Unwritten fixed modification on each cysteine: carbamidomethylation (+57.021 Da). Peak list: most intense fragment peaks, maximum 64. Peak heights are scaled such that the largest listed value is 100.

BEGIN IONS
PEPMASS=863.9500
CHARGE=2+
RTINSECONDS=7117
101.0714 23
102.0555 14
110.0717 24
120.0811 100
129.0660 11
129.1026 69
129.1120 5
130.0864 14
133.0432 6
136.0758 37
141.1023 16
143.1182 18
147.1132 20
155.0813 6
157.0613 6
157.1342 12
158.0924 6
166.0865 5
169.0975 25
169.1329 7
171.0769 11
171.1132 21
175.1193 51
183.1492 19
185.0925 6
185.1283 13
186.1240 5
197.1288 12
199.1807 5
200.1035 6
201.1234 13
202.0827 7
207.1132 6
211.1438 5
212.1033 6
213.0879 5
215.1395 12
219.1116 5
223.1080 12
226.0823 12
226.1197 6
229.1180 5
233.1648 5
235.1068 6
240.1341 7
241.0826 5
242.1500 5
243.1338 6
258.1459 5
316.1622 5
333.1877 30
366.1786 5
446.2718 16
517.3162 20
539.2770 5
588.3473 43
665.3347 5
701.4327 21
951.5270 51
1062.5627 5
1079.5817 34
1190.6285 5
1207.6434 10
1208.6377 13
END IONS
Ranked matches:
- VAFSNQQSYIAAISAR at M+1, 0.90
Modified residues: none
Formula: C76H120N22O24
Theoretical neutral mass: 1724.8846 Da
Observed mass: 1725.885 Da (M+1 peak)
Stretches of unproven order: V1-A2, F3-N5, S8-Y9, S14-A15
Ion assignments:
  120.0811 Imm-F
  175.1193 y1
  951.5270 y9
  588.3473 y6
  136.0758 Imm-Y
  1079.5817 y10
  333.1877 y3
  101.0714 Imm-Q
  171.1132 b2
  701.4327 y7
  143.1182 a2
  446.2718 y4
  1208.6377 y11 13C
  185.1283 int(IA)
  201.1234 int(IS)
  157.1342 int(IA-28)
  1207.6434 y11
  202.0827 int(SN)
  235.1068 int(FS)
  158.0924 y1-17
  207.1132 int(FS-28)
  1190.6285 y11-17
  1062.5627 y10-17
  316.1622 y3-17
  219.1116 int(AF)
  129.1120 Imm-R

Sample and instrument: The specimen is from Homo sapiens. Proteome profiling of primary human endothelial cells and fibroblasts stimulated with interleukin 1-beta, fractionated into secreted, cytoplasmic and nuclear proteins, to define cell type-specific inflammatory signatures. This dataset holds only the nuclear protein fraction of untreated (control) human umbilical vein endothelial cells. Conditions of this sample: strain: primary human umbilical vein endothelial cells (HUVEC); material: cells; extract: nuclear protein fraction; treatment: untreated control; method: Q Exactive, data-dependent label-free. Digestion protease: trypsin. The technique used to fragment the peptides was HCD.